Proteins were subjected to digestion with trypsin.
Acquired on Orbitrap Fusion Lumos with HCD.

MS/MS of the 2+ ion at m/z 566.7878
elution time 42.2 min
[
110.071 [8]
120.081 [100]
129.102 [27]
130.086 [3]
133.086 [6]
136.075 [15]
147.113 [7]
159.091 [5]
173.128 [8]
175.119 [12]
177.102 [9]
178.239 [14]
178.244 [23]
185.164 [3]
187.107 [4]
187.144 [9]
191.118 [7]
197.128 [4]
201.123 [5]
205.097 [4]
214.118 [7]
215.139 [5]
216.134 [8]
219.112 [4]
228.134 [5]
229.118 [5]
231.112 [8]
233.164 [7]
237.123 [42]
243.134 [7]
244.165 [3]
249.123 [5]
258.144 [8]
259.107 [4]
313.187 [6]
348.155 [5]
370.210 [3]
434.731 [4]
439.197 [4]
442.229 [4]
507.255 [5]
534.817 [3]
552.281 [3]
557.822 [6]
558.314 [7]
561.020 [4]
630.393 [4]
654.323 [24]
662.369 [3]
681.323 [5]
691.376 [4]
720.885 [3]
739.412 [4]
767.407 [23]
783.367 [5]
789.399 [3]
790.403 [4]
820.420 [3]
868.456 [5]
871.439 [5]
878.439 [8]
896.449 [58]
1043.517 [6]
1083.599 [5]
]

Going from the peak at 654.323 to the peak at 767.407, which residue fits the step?
Difference 113.084, in line with leucine or isoleucine (L/I) (residue mass 113.084).

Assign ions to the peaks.
120.08 [imm. F] | 136.08 [imm. Y] | 215.14 [internal-IE-CO] | 216.13 [b2] | 219.11 [y2-H2O] | 237.12 [y2] | 243.13 [internal-IE] | 348.16 [y3-H2O] | 439.20 [internal-GYAF] | 507.26 [b5] | 654.32 [b6] | 739.41 [a7] | 767.41 [b7] | 868.46 [a8] | 878.44 [b8-H2O] | 896.45 [b8] | 1043.52 [b9]

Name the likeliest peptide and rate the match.
SKGYAFIEFA (confident, 99%)

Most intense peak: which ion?
The ion imm. F accounts for m/z 120.081: the immonium ion of phenylalanine.